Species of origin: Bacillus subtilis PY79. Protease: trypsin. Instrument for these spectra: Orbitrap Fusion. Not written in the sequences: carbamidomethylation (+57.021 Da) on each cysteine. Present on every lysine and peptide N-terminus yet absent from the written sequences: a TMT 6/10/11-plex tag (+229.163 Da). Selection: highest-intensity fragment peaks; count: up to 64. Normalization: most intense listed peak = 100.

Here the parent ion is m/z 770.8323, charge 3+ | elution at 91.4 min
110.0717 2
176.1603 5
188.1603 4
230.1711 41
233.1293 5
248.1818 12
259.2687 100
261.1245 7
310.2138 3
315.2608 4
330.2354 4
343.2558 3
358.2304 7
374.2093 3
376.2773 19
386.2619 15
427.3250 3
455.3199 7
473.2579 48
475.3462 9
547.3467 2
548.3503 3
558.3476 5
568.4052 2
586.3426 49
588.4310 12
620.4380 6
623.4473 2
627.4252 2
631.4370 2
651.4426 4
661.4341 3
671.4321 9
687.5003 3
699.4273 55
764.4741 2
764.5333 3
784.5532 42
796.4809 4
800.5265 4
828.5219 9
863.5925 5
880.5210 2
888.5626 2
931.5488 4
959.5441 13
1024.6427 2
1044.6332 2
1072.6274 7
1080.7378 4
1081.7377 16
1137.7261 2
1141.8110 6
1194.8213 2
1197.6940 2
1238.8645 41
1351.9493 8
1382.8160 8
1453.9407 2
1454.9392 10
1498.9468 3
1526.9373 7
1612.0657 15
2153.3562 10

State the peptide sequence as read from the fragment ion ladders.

Given a precursor m/z of 770.8323 and a charge of 3+, the neutral mass equals 2309.475 Da.

y ladder from the C-terminus, baseline water + proton = 19.018:
y1 376.2773: +357.2595 = K(+229.16)
y2 475.3462: +99.0689 = V
y3 588.4310: +113.0848 = L/I
y4 687.5003: +99.0693 = V
y5 784.5532: +97.0529 = P
y6 1141.8110: +357.2578 = K(+229.16)
y7 1238.8645: +97.0535 = P
y8 1351.9493: +113.0848 = L/I
y10 1612.0657: +260.1164 = tentatively L/I + M(+15.99), or P + Y, order unknown
MH+ minus the last y ion: 698.42 = a stretch that the mass alone does not identify

b series (read from the N-terminus; start 1.007, a proton):
b1 358.2304: +357.2231 = Q with the terminal +229.16
b2 473.2579: +115.0275 = D
b3 586.3426: +113.0847 = L/I
b4 699.4273: +113.0847 = L/I
b5 796.4809: +97.0536 = P
b6 959.5441: +163.0632 = Y
b7 1072.6274: +113.0833 = L/I
b9 1526.9373: +454.3099 = tentatively K(+229.16) + P, order unknown

The sequence assigned to this spectrum is QDLIPYLPKPVLVK, and its computed mass is 2309.470 Da. The steps do not tell L from I, so the letters chosen there are not shown by the ladders.

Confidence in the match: very high, 99%
Peak identities: y1 (376.2773); y2 (475.3462); y3 (588.4310); y4 (687.5003); y5 (784.5532); y6 (1141.8110); y7 (1238.8645); y8 (1351.9493); y10 (1612.0657); b1 (358.2304); b2 (473.2579); b3 (586.3426); b4 (699.4273); b5 (796.4809); b6 (959.5441); b7 (1072.6274); b9 (1526.9373); a1 (330.2354); a3 (558.3476); a4 (671.4321); a6 (931.5488); a7 (1044.6332); a9 (1498.9468); PY-CO internal (233.1293); PY internal (261.1245); PVL internal (310.2138); IPY internal (374.2093); PK-CO internal (427.3250); PK internal (455.3199); LPK internal (568.4052); PKPV internal (651.4426); PYLPK internal (828.5219); PKPVLV internal (863.5925); intact tag (230.1711)